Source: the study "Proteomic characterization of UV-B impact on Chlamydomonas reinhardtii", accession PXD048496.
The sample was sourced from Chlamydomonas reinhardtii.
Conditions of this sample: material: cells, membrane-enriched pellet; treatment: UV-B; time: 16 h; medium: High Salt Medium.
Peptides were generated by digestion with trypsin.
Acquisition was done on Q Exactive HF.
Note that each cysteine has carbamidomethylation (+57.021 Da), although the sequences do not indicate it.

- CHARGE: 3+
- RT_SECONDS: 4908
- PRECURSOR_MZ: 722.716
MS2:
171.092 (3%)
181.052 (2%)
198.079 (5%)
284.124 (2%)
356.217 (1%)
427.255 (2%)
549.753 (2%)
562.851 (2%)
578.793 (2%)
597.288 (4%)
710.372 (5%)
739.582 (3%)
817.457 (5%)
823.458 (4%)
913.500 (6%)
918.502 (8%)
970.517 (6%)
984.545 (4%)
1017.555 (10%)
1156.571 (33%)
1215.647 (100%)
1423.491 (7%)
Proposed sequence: KLEQALTEPGEFLLTDFSK
Reliability: 90%
PTMs: none
Molecular formula: C99H156N22O32
Calculated mass: 2165.1256 Da
Intensity explained: 28%
Bond coverage: 6 of 18
Species: Chlamydomonas reinhardtii
Order not fixed by the main ion series: K1-E8, G10-E11, T15-K19
Interpreted peaks:
  284.124 internal EPG
  578.793 y10++
  597.288 y5
  710.372 y6
  823.458 y7
  913.500 b8
  970.517 y8
  1156.571 y10